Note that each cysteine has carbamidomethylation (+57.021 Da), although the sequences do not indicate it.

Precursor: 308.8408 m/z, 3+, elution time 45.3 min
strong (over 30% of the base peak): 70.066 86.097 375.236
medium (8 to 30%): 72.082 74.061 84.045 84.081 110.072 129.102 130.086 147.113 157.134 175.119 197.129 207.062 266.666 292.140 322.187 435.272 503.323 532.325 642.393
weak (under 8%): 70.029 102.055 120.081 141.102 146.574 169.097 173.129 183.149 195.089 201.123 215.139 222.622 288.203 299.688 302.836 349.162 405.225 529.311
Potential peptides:
1) PGHTPIFR: very high, 98%
Elemental formula: C43H65N13O10
Theoretical neutral mass: 923.4977 Da
Precursor error: +3.1 ppm
Share of listed intensity explained: 58%
Cleavages seen: 5 of 7
Protein match: Nuclear factor of activated T-cells, cytoplasmic 3 (NFATC3, Q12968)
Taxon: Homo sapiens
Residues whose order the peaks leave open: P1-H3
Interpreted peaks: 175.119 [y1], 322.187 [y2], 435.272 [y3], 532.325 [y4], 266.666 [y4²⁺], 292.140 [b3], 146.574 [b3²⁺], 405.225 [y7-H2O²⁺], 302.836 [precursor-H2O³⁺], 195.089 [int(GH)], 70.066 [immonium P], 74.061 [immonium T], 86.097 [immonium L/I], 110.072 [immonium H], 120.081 [immonium F]

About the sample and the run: Sampled organism(s): Homo sapiens. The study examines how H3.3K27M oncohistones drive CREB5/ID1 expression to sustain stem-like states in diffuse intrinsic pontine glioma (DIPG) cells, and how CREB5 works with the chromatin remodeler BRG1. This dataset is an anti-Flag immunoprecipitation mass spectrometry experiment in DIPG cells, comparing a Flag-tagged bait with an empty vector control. The protein sample was treated with trypsin for digestion. MS instrument: Q Exactive HF | fragmentation: HCD.